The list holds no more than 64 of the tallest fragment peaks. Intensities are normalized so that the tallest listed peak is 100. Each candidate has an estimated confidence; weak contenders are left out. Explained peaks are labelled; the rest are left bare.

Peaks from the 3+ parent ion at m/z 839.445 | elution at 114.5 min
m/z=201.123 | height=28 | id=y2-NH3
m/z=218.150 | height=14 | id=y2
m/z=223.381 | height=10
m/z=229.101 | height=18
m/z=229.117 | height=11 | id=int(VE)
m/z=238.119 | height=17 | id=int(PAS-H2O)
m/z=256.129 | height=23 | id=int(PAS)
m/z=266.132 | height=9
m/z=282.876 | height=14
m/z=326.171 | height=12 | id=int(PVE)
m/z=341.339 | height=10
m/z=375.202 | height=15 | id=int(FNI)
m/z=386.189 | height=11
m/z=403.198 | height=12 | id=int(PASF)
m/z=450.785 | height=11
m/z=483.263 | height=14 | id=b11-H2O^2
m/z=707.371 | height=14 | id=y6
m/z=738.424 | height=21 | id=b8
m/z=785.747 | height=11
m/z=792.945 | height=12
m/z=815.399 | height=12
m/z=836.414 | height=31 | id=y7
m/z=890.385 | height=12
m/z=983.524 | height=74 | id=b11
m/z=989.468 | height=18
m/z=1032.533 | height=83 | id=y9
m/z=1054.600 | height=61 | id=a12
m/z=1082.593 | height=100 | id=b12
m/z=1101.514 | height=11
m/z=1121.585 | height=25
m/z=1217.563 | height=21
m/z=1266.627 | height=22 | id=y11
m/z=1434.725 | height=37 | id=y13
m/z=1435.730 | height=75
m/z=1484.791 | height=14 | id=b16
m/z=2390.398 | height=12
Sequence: VRASGPGLTSGVPASFPVEFNIDAK 90%
Chemical formula: C113H178N30O35; Intensity explained: 67%; Organism: Sparus aurata

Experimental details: organism=Sparus aurata. The sample: material: skin mucus; treatment: hypoxia. Protease for the digest: trypsin. Recorded on Q Exactive.